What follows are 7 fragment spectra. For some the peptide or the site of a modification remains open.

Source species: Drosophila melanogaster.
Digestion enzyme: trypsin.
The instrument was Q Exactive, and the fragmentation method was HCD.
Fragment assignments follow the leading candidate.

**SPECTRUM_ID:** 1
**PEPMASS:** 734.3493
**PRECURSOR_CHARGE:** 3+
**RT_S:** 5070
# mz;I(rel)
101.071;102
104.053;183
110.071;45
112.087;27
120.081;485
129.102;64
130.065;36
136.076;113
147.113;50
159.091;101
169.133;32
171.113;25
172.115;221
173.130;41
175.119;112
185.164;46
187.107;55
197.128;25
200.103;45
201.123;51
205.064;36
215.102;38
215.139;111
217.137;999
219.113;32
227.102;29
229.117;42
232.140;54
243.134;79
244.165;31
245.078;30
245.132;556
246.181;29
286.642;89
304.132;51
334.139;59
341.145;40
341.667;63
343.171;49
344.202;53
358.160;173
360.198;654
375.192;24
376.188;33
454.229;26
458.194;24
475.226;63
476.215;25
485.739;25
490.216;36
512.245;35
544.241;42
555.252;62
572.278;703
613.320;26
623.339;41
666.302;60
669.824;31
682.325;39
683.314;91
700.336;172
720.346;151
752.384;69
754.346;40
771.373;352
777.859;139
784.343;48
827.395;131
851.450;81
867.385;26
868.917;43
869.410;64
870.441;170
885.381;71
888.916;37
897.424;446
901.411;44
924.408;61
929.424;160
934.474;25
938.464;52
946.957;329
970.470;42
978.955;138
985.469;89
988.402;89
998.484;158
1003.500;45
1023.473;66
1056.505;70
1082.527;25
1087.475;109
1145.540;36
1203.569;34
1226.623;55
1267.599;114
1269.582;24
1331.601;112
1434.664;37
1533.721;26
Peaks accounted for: immonium Q = 101.071, immonium M = 104.053, immonium R-NH3 = 112.087, immonium F = 120.081, int. VA = 171.113, y1 = 175.119, int. DV-CO = 187.107, int. TI-H2O = 197.128, int. AQ = 200.103, int. GM[+15.9949] = 205.064, int. DV = 215.102, int. TI = 215.139, a2 = 217.137, int. FA = 219.113, y2 = 232.140, b2 = 245.132, y5^2+ = 286.642, int. VGM[+15.9949] = 304.132, int. FAD = 334.139, int. QPD = 341.145, y6-H2O^2+ = 341.667, y3-NH3 = 343.171, b3 = 344.202, y3 = 360.198, y4-NH3 = 458.194, y4 = 475.226, y5-NH3 = 555.252, y5 = 572.278, y6-H2O = 682.325, y6-NH3 = 683.314, y6 = 700.336, y7-NH3 = 754.346, y7 = 771.373, y14^2+ = 777.859, y15^2+ = 827.395, y8 = 870.441, b8 = 885.381, y17-CH4SO^2+ = 897.424, y17^2+ = 929.424, y18-CH4SO^2+ = 946.957, y18^2+ = 978.955, y9 = 985.469, y10 = 1056.505, b10 = 1145.540, y11 = 1203.569, b12-CH4SO = 1267.599, b12 = 1331.601
Assignment: MLVGM[+15.9949]VDTIFADVAQPDQGR plus a sodium ion in place of a proton (+21.982 Da), site not determined, fairly confident
Taxon: Drosophila melanogaster
Precursor neutral mass: 2200.026 Da

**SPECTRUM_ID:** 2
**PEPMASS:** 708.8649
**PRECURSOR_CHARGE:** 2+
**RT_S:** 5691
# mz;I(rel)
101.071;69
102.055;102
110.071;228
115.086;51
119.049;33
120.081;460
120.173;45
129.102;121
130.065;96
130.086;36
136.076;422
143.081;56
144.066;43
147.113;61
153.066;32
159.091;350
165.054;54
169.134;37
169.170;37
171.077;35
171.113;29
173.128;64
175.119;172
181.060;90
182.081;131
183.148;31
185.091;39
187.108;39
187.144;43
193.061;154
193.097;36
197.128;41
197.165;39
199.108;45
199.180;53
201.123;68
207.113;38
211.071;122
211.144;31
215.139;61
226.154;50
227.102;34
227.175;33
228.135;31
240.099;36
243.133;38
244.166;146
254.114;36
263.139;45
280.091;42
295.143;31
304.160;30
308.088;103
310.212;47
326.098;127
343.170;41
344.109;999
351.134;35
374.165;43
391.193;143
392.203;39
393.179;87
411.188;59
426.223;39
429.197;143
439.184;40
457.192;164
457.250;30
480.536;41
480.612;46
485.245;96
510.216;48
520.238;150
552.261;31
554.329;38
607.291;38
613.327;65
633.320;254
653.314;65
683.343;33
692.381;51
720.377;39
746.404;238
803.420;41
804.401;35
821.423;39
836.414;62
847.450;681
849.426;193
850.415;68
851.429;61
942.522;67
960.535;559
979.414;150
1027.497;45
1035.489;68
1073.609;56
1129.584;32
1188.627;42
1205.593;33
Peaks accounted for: immonium E = 102.055, a1 = 144.066, y1 = 175.119, int. LT-CO = 187.144, int. LT-H2O = 197.128, int. IL-CO = 199.180, b2-H2O = 211.071, int. LT = 215.139, int. IL = 227.175, int. LE = 243.133, y2 = 304.160, b3-H2O = 326.098, b3 = 344.109, y3-NH3 = 374.165, y3 = 391.193, a4 = 429.197, b4-H2O = 439.184, b4 = 457.192, y4 = 520.238, b5-H2O = 552.261, y5 = 633.320, b6-H2O = 653.314, y6 = 746.404, y7 = 847.450, y8-H2O = 942.522, y8 = 960.535, y9 = 1073.609
Assignment: [+42.0106]-EGDILTLLESER, leaning
Precursor neutral mass: 1415.715 Da

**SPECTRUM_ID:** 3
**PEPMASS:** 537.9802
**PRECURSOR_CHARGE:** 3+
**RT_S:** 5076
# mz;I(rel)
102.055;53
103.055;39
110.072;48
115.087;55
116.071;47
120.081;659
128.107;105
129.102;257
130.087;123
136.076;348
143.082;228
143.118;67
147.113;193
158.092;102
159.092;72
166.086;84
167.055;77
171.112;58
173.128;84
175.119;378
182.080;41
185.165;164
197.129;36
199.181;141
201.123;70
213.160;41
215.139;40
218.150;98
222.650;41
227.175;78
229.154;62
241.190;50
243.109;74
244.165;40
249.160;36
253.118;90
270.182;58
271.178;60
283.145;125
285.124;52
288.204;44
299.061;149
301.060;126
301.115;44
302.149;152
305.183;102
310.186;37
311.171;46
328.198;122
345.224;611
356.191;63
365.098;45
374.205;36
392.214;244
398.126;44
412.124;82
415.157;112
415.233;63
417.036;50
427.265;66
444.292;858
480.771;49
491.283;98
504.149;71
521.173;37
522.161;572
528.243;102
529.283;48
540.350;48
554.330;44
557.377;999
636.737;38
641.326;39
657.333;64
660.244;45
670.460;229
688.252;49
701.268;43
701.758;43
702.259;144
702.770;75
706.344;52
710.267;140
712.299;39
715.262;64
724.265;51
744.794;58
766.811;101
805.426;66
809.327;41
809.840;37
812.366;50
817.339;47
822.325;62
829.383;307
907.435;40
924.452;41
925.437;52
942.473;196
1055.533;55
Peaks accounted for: y1-NH3 = 158.092, immonium W = 159.092, y1 = 175.119, y4^2+ = 222.650, int. LVG = 270.182, y2-NH3 = 271.178, y2 = 288.204, int. QGD = 301.115, b2 = 302.149, y3-NH3 = 328.198, y3 = 345.224, int. INQ = 356.191, int. NQGD = 415.157, b3 = 415.233, y4-NH3 = 427.265, y4 = 444.292, y5-NH3 = 540.350, y5 = 557.377, b5 = 657.333, y6 = 670.460, b7 = 829.383, b8-H2O = 924.452, b8-NH3 = 925.437, b8 = 942.473
Assignment: VW[+15.9949]INQGDIILVGLR, leaning
Precursor neutral mass: 1610.919 Da

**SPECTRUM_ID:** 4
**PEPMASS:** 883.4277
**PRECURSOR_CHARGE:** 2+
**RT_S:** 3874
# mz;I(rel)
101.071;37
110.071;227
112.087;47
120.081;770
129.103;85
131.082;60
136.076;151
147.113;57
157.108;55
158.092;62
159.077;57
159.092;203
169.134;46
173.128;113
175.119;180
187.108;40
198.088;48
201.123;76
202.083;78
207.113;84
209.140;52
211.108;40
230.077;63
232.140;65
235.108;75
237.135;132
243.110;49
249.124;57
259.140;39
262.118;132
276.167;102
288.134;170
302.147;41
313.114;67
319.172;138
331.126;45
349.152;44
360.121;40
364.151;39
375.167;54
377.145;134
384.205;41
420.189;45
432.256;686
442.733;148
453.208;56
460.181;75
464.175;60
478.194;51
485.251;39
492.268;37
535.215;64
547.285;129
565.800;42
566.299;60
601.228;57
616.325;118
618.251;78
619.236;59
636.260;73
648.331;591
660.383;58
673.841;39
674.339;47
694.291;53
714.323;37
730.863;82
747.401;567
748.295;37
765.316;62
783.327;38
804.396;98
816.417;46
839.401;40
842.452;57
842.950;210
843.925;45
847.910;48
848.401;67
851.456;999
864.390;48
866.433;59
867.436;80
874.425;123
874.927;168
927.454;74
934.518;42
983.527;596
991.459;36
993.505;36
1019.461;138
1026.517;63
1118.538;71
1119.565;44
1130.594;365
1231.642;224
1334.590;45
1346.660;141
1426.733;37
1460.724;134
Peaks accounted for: immonium H = 110.071, immonium R-NH3 = 112.087, immonium F = 120.081, a2 = 131.082, y1-H2O = 157.108, y1-NH3 = 158.092, b2 = 159.077, int. VT-CO = 173.128, y1 = 175.119, int. VT = 201.123, int. ND-CO = 202.083, int. SF-CO = 207.113, int. VH-CO = 209.140, int. ND = 230.077, y2 = 232.140, int. SF = 235.108, int. VH = 237.135, int. TF = 249.124, int. FN = 262.118, b3-H2O = 288.134, y3-NH3 = 302.147, int. NDT-H2O = 313.114, y3 = 319.172, int. NDT = 331.126, int. SFN = 349.152, int. DTF = 364.151, int. FND = 377.145, int. FVH = 384.205, b4 = 420.189, y4 = 432.256, y8^2+ = 442.733, int. HVTD = 453.208, int. SFND = 464.175, int. FNDT = 478.194, int. TFVH = 485.251, y9^2+ = 492.268, b5 = 535.215, y5 = 547.285, y10^2+ = 565.800, y11^2+ = 616.325, b6-H2O = 618.251, b6-NH3 = 619.236, b6 = 636.260, y6 = 648.331, y12^2+ = 673.841, y12^2+ isotope = 674.339, y13^2+ = 730.863, y7 = 747.401, b7-H2O = 765.316, b7 = 783.327, y14^2+ = 804.396, y15-NH3^2+ = 839.401, y15^2+ = 847.910, b8-H2O = 864.390, y8-NH3 = 867.436, precursor-H2O^2+ = 874.425, precursor-NH3^2+ = 874.927, y9 = 983.527, a9 = 991.459, b9 = 1019.461, b10 = 1118.538, y10 = 1130.594, y11 = 1231.642, b12 = 1334.590, y12 = 1346.660, y13 = 1460.724
Assignment: ASFNDTFVHVTDLSGR, confident
Taxon: Drosophila melanogaster
Precursor neutral mass: 1764.841 Da
Termini: one end was not made by the enzyme

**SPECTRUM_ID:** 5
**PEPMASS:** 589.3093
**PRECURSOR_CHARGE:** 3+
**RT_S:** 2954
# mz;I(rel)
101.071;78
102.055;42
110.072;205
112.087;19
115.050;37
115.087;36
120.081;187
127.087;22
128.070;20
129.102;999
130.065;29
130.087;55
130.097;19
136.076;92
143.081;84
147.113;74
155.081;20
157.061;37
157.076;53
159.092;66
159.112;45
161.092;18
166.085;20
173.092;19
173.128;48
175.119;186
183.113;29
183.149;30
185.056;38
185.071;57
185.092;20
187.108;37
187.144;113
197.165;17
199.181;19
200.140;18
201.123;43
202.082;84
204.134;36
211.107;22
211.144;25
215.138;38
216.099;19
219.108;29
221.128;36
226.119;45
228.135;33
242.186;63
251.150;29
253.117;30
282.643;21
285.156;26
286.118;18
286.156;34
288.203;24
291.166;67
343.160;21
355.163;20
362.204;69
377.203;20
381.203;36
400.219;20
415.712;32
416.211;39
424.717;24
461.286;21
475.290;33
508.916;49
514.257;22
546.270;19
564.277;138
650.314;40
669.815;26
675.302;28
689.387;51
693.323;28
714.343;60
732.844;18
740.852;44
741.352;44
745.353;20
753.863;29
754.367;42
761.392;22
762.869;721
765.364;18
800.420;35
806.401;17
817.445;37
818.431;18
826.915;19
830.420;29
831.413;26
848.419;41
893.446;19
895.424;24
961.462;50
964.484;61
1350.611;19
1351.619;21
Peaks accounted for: immonium Q = 101.071, immonium E = 102.055, immonium R-NH3 = 112.087, immonium Y = 136.076, y1 = 175.119, b2 = 242.186, y4^2+ = 282.643, y12^3+ = 508.916, y4-H2O = 546.270, y4 = 564.277, y10^2+ = 650.314, y5 = 693.323, y11^2+ = 714.343, y12-H2O^2+ = 753.863, y12-H2O^2+ isotope = 754.367, y12^2+ = 762.869, y6 = 806.401, y13^2+ = 826.915
Assignment: LKPQEQLTLEPYER + a sodium ion in place of a proton (+21.982 Da) (site open), fairly confident
Taxon: Drosophila melanogaster
Precursor neutral mass: 1764.906 Da

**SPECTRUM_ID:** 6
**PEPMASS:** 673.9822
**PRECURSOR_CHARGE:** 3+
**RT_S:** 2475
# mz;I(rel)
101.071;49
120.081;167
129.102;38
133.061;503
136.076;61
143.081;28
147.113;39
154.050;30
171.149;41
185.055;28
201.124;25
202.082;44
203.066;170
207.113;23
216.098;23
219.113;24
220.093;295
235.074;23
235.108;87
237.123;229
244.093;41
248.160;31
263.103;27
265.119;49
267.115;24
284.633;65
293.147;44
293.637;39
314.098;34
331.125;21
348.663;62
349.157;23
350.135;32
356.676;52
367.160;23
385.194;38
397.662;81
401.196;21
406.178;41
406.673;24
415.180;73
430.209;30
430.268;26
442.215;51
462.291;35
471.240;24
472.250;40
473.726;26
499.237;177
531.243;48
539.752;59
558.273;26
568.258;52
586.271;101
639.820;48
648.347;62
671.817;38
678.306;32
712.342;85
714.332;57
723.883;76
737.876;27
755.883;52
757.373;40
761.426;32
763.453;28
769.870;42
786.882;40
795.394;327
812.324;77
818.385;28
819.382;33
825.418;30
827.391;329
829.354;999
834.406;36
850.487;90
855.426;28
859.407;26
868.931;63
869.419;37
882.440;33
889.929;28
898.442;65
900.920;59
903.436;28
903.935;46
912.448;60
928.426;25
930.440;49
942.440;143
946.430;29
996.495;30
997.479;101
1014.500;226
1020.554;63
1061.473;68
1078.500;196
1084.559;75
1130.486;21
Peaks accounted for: immonium Q = 101.071, immonium F = 120.081, y1 = 133.061, y2-H2O = 202.082, y2-NH3 = 203.066, int. FS-CO = 207.113, int. SQ = 216.098, y2 = 220.093, int. FS = 235.108, int. QD = 244.093, int. DF = 263.103, b8-H2O^2+ = 284.633, b8^2+ = 293.637, int. SQD = 331.125, b9-H2O^2+ = 348.663, y3-NH3 = 350.135, y3 = 367.160, b5 = 385.194, int. PM[+15.9949]R = 401.196, b10-H2O^2+ = 406.178, b10-NH3^2+ = 406.673, b10^2+ = 415.180, b6 = 442.215, a7 = 471.240, b7 = 499.237, y9-NH3^2+ = 531.243, y9^2+ = 539.752, a8 = 558.273, b8-H2O = 568.258, b8 = 586.271, b14^2+ = 671.817, y6 = 678.306, int. PM[+15.9949]RPVD = 712.342, b9 = 714.332, b16^2+ = 769.870, b10-NH3 = 812.324, y15^2+ = 818.385, b17^2+ = 827.391, b10 = 829.354, y7 = 834.406, b18^2+ = 900.920, b11 = 942.440, y9-CH4SO = 1014.500, y9-NH3 = 1061.473, y9 = 1078.500
Assignment: RGGGGGGSQDLPM[+15.9949]RPVDFSN, fairly confident
Taxon: Drosophila melanogaster
Precursor neutral mass: 2018.925 Da
Termini: one end was not made by the enzyme

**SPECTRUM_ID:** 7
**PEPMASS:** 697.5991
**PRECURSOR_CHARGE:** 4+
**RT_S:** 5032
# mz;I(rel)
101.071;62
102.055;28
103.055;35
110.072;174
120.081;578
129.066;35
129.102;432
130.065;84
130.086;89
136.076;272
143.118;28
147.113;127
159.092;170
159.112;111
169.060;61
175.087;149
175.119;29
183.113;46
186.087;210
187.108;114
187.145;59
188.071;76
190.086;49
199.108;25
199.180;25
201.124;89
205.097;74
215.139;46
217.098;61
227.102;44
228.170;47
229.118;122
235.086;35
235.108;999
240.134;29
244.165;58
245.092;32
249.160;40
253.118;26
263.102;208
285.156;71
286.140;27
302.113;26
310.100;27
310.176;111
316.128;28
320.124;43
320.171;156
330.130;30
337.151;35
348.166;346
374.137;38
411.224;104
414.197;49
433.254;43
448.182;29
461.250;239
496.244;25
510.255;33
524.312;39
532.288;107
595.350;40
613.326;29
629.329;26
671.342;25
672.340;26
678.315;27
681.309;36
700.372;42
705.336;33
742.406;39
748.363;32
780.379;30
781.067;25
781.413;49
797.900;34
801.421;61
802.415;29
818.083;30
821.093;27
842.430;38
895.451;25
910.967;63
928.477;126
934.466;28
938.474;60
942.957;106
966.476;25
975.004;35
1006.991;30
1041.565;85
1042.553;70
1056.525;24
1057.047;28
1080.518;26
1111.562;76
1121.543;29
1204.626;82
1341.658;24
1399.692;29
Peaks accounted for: immonium Q = 101.071, immonium E = 102.055, immonium H = 110.072, immonium F = 120.081, y1-H2O = 129.102, y1-NH3 = 130.086, immonium Y = 136.076, y1 = 147.113, int. GQ = 186.087, int. LT-CO = 187.145, int. PE-CO = 199.108, int. VE-CO = 201.124, int. FG = 205.097, int. LT = 215.139, int. PE = 227.102, int. VK = 228.170, int. VE = 229.118, a2 = 235.108, b2-H2O = 245.092, b2 = 263.102, int. GQV = 285.156, b3-H2O = 302.113, y2 = 310.176, b3 = 320.124, int. PEM[+15.9949] = 374.137, y3 = 411.224, int. GQVE = 414.197, b4 = 448.182, y4 = 524.312, y5 = 595.350, y11^2+ = 671.342, y6 = 742.406, y22^3+ = 842.430, y16-CH4SO^2+ = 910.967, y8 = 928.477, y16-NH3^2+ = 934.466, y16^2+ = 942.957, y17^2+ = 1006.991, y9 = 1041.565, y18^2+ = 1056.525, b10-H2O = 1111.562, y10 = 1204.626, y11 = 1341.658
Assignment: DFGQVEVKPEM[+15.9949]IGHYLGEFALTYK, fairly confident
Taxon: Drosophila melanogaster
Precursor neutral mass: 2786.367 Da